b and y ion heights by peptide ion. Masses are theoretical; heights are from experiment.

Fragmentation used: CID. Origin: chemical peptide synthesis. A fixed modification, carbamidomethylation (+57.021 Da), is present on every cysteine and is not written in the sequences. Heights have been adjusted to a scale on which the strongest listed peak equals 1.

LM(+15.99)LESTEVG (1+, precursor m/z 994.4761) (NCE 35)
374.211 / 0.020 b3
503.253 / 0.140 b4
590.285 / 0.030 b5
691.333 / 0.080 b6
734.357 / 0.040 y7
820.376 / 0.430 b7
919.444 / 1.000 b8

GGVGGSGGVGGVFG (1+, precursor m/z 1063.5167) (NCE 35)
436.219 / 0.027 y5
472.215 / 0.054 b7
529.237 / 0.027 b8
535.287 / 0.108 y6
592.309 / 0.514 y7
628.305 / 0.270 b9
649.330 / 0.243 y8
685.326 / 0.108 b10
736.362 / 0.108 y9
742.348 / 0.135 b11
793.384 / 0.135 y10
841.416 / 1.000 b12
850.405 / 0.514 y11
949.474 / 0.135 y12
988.485 / 0.973 b13

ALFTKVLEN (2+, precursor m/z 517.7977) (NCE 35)
185.128 / 0.240 b2
262.103 / 0.170 y2
332.197 / 0.130 b3
375.187 / 0.080 y3
387.250 / 0.050 b7^2
425.737 / 0.640 y7^2
433.245 / 0.200 b4
451.771 / 0.010 b8^2
474.256 / 0.120 y4
482.279 / 0.050 y8^2
561.340 / 0.080 b5
602.351 / 0.210 y5
660.408 / 0.090 b6
703.398 / 0.410 y6
773.492 / 0.540 b7
850.467 / 1.000 y7
902.535 / 0.380 b8

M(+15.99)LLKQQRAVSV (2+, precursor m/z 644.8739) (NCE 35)
205.118 / 0.045 y2
261.127 / 0.182 b2
374.211 / 0.364 b3
375.224 / 0.091 y4
457.766 / 0.545 b7^2
458.272 / 0.318 y8^2
493.284 / 0.227 b8^2
502.306 / 0.182 b4
514.814 / 0.273 y9^2
531.325 / 0.227 y5
542.818 / 1.000 b9^2
571.356 / 0.091 y10^2
586.334 / 0.500 b10^2
630.364 / 0.136 b5
659.383 / 0.136 y6
787.442 / 0.591 y7
915.537 / 0.409 y8
1028.621 / 0.182 y9

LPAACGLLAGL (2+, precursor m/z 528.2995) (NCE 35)
189.123 / 0.320 y2
260.160 / 0.230 y3
282.181 / 0.030 b3
353.218 / 0.070 b4
373.245 / 0.280 y4
486.329 / 0.040 y5
513.249 / 0.210 b5
543.350 / 0.100 y6
570.270 / 0.010 b6
683.354 / 0.230 b7
703.381 / 0.070 y7
774.418 / 0.020 y8
796.439 / 0.580 b8
867.476 / 1.000 b9
924.497 / 0.280 b10
942.508 / 0.020 y10

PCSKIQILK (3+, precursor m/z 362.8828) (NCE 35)
130.602 / 0.276 y2^2
147.113 / 0.310 y1
237.112 / 0.069 b4^2
258.091 / 0.138 b2
260.197 / 0.103 y2
293.655 / 0.103 b5^2
307.715 / 0.241 y5^2
345.123 / 0.517 b3
357.684 / 0.552 b6^2
371.763 / 0.069 y6^2
373.281 / 0.103 y3
414.226 / 0.517 b7^2
415.279 / 0.448 y7^2
470.768 / 0.345 b8^2
473.218 / 0.172 b4
495.294 / 1.000 y8^2
501.340 / 0.207 y4
586.302 / 0.034 b5
614.424 / 0.103 y5
827.444 / 0.034 b7

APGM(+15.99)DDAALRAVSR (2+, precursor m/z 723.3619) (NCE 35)
262.151 / 0.017 y2
422.262 / 0.271 y8^2
432.257 / 0.085 y4
479.775 / 0.441 y9^2
488.181 / 0.085 b5
537.289 / 0.068 y10^2
588.358 / 0.017 y5
592.790 / 0.119 b12^2
603.208 / 0.254 b6
610.806 / 0.068 y11^2
636.306 / 0.017 b13^2
639.317 / 1.000 y12^2
674.245 / 0.085 b7
687.843 / 0.102 y13^2
701.442 / 0.136 y6
772.479 / 0.017 y7
843.516 / 0.407 y8
958.543 / 0.136 y9
1014.467 / 0.034 b10
1073.570 / 0.017 y10
1184.573 / 0.068 b12
1271.605 / 0.034 b13